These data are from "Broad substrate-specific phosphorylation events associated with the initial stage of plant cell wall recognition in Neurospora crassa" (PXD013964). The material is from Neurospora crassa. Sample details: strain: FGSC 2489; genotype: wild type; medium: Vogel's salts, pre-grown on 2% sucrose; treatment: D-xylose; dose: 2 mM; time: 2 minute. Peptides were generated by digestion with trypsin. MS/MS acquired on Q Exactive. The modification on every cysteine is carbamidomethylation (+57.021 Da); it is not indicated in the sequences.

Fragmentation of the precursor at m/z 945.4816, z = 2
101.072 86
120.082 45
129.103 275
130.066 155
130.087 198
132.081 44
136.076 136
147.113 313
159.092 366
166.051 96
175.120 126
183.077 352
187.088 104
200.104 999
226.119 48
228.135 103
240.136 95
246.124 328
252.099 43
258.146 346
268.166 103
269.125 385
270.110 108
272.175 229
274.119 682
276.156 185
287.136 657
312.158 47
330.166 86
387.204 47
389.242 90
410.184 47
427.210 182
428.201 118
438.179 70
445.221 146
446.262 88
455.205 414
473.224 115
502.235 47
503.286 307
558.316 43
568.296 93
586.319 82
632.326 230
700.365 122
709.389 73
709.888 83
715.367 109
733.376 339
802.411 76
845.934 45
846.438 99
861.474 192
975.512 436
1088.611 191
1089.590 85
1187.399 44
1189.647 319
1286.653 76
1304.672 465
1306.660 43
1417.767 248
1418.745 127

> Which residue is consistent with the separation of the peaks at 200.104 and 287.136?
The spacing comes out at 87.032. That corresponds to serine (S), residue mass 87.032.

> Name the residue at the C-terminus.
Lysine (K)

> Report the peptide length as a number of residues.
17 residues.

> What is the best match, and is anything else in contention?
AQSWIDTINKTEGGLEK
Conf.: 99%
Could also be: none

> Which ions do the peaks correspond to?
147.113 y1, 276.156 y2, 389.242 y3, 446.262 y4, 503.286 y5, 632.326 y6, 733.376 y7, 861.474 y8, 975.512 y9, 1088.611 y10, 1189.647 y11, 1304.672 y12, 1417.767 y13, 709.389 y13(2+), 802.411 y14(2+), 845.934 y15(2+), 200.104 b2, 287.136 b3, 129.103 y1-18, 130.087 y1-17, 258.146 y2-18, 715.367 y7-18, 586.319 y11-18(2+), 1286.653 y12-18, 183.077 b2-17, 269.125 b3-18, 270.110 b3-17, 455.205 b4-18, 568.296 b5-18, 228.135 int(IN), 246.124 int(SW-28), 274.119 int(SW), 312.158 int(IDT-18), 330.166 int(IDT), 387.204 int(SWI), 502.235 int(SWID), 101.072 immonium Q, 159.092 immonium W, 709.888 y13(2+) 13C

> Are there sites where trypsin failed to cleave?
Yes, 1: after K10.